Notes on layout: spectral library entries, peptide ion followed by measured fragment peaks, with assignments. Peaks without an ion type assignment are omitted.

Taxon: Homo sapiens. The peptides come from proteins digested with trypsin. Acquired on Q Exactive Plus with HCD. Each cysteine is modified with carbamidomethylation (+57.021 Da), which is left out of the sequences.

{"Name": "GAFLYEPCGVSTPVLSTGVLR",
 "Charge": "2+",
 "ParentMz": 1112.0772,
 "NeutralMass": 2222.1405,
 "mz": [1542.830, 276.134, 941.575, 1129.659, 120.081, 1671.869, 771.914, 389.217, 1285.741, 1834.915, 414.181, 175.119, 653.326, 632.367, 552.279, 361.221, 258.089, 261.159, 1228.711, 1042.623, 524.288, 136.076, 745.442, 133.043, 315.112, 1445.761, 197.128, 233.163, 293.115, 681.326, 534.261, 265.118],
 "rel_int": [100, 36, 32, 28, 25, 16, 15, 15, 12, 10, 10, 8, 8, 8, 7, 4, 4, 4, 4, 4, 3, 3, 3, 3, 3, 3, 3, 3, 2, 2, 2, 2],
 "annotation": ["y15", "b3", "y9", "y11", "immonium F", "y16", "y15^2", "b4", "y13", "y17", "int(PCGV)", "y1", "a6", "y6", "b5", "a4", "int(PC)", "int(FL)", "y12", "y10", "a5", "immonium Y", "y7", "immonium C(cam)", "int(PCG)", "y14", "int(PV)", "int(FL-CO)", "int(YE)", "b6", "b5-H2O", "int(YE-CO)"]}
Estimated probability: 99%

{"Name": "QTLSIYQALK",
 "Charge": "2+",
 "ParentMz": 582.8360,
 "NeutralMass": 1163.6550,
 "mz": [622.355, 822.471, 573.831, 147.113, 136.076, 212.103, 935.555, 173.128, 129.102, 331.234, 735.438, 363.165, 230.113, 130.086, 292.129, 101.071, 260.196, 201.123, 887.460, 816.422, 413.203, 459.291, 202.118, 213.087, 183.113, 325.187, 187.144, 476.249, 442.266, 525.303, 326.171, 412.217, 688.368, 1036.607, 215.139, 197.128, 343.197],
 "rel_int": [100, 85, 59, 52, 49, 41, 40, 36, 34, 34, 33, 31, 29, 28, 28, 26, 26, 24, 23, 21, 20, 19, 19, 18, 17, 15, 15, 14, 12, 11, 11, 11, 10, 10, 9, 8, 8],
 "annotation": ["y5", "y7", "precursor-H2O^2", "y1", "immonium Y", "b2-H2O", "y8", "int(LS-CO)", "y1-H2O", "y3", "y6", "int(YQA)", "b2", "y1-NH3", "int(YQ)", "a1", "y2", "int(LS)", "b8-H2O", "b7-H2O", "b4-NH3", "y4", "a2", "b2-NH3", "int(LS-H2O)", "b3-H2O", "int(TL-CO)", "int(IYQA)", "y4-NH3", "b5-H2O", "b3-NH3", "b4-H2O", "b6-H2O", "y9", "int(TL)", "int(TL-H2O)", "b3"]}
Estimated probability: 99%

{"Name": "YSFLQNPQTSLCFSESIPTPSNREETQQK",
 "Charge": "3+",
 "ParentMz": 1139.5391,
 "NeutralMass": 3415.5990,
 "mz": [120.081, 1332.623, 380.160, 1414.693, 707.849, 398.171, 1389.645, 608.800, 136.076, 1216.592, 1324.129, 242.150, 483.261, 233.092, 511.255, 1220.084, 736.329, 251.103, 753.357, 233.165, 639.314, 1069.496, 1445.177, 226.119, 1169.553, 243.109, 504.277, 101.071, 235.108, 1397.671, 261.160, 348.192, 327.166, 389.218, 223.108, 1381.139, 356.194, 275.172, 1453.683, 1275.593, 735.344, 659.324, 1126.036, 207.113, 1615.799, 989.482, 621.308, 1614.794, 476.249, 699.338, 340.162],
 "rel_int": [100, 93, 81, 77, 51, 35, 29, 26, 22, 21, 20, 18, 17, 17, 16, 16, 15, 15, 14, 14, 14, 14, 13, 13, 13, 12, 11, 11, 11, 11, 11, 10, 10, 10, 9, 9, 9, 7, 7, 7, 6, 6, 6, 6, 6, 6, 6, 5, 5, 5, 5],
 "annotation": ["immonium F", "y23^2", "b3-H2O", "y12", "y12^2", "b3", "y24^2", "y10^2", "immonium Y", "y10", "y23-NH3^2", "int(LQ)", "a4", "b2-H2O", "b4", "y21^2", "b6-NH3", "b2", "b6", "int(FL-CO)", "b5", "y18^2", "y25-NH3^2", "int(PQ)", "y20^2", "int(QN)", "y4", "immonium Q", "int(SF)", "y12-NH3", "int(FL)", "int(SFL)", "int(PQT)", "int(FLQ)", "a2", "y24-NH3^2", "int(LQN)", "y2", "y25^2", "y22-NH3^2", "b6-H2O", "y11^2", "y19^2", "int(SF-CO)", "y14 iso1", "y17^2", "b5-H2O", "y14", "int(SFLQ)", "y12-NH3^2", "int(QNP)"]}
Estimated probability: 99%

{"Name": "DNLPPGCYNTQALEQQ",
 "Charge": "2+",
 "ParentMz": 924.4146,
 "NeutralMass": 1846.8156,
 "mz": [230.077, 147.076, 258.108, 257.124, 130.050, 275.135, 1505.666, 343.161, 315.166, 689.269, 202.082, 101.071, 212.066, 243.134, 213.051, 387.150, 129.066, 575.226, 412.165, 185.128, 404.177, 371.193, 252.133, 353.181, 1331.577, 215.139, 754.320, 1488.639, 517.262, 900.359, 102.055, 1408.605],
 "rel_int": [100, 55, 53, 52, 26, 24, 17, 16, 14, 12, 10, 10, 9, 9, 8, 8, 7, 7, 7, 6, 6, 5, 5, 5, 5, 5, 5, 5, 4, 4, 4, 4],
 "annotation": ["b2", "y1", "y2-NH3", "y2-H2O", "y1-NH3", "y2", "y13", "b3", "a3", "int(PPGCYN)", "a2", "immonium Q", "b2-H2O", "int(LE)", "b2-NH3", "y3-NH3", "y1-H2O", "int(PPGCY)", "int(PPGC)", "int(AL)", "y3", "int(LEQ)", "int(PPG)", "int(LEQ-H2O)", "b12", "int(LE-CO)", "b7", "y13-NH3", "y4", "b8-NH3", "immonium E", "y12"]}
Estimated probability: 99%

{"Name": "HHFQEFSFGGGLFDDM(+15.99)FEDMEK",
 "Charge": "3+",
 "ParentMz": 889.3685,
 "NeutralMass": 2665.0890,
 "mz": [120.081, 1231.525, 1175.416, 1322.495, 895.388, 275.125, 913.399, 1258.488, 826.359, 679.290, 522.222, 448.197, 559.247, 550.248, 616.270, 798.326, 457.201, 587.755, 147.113, 945.369, 651.263, 1060.394, 129.102, 1344.607, 996.390, 110.072, 521.729, 130.086, 407.193, 661.753, 404.180, 235.107, 276.156, 143.118, 228.134, 263.102, 422.199, 413.687, 405.176, 263.070, 258.144, 171.112],
 "rel_int": [100, 25, 21, 21, 19, 18, 18, 17, 16, 16, 15, 15, 14, 14, 14, 13, 13, 13, 13, 12, 12, 12, 10, 10, 10, 9, 9, 9, 8, 8, 8, 8, 8, 7, 7, 7, 6, 5, 4, 4, 4, 3],
 "annotation": ["immonium F", "b11", "y9", "y10", "b7-H2O", "b2", "b7", "y10-CH4SO", "b6", "b5", "y4", "b7-H2O^2", "b9^2", "b4", "b11^2", "y6", "b7^2", "b10^2", "y1", "y7", "y5", "y8", "y1-H2O", "b12", "y8-CH4SO", "immonium H", "b8-H2O^2", "y1-NH3", "y3", "y10^2", "b3-H2O", "int(FS)", "y2", "int(GL-CO)", "int(GGL)", "int(FD)", "b3", "b6^2", "b6-NH3^2", "int(DM(+15.99))", "y2-H2O", "int(GL)"]}
Estimated probability: 99%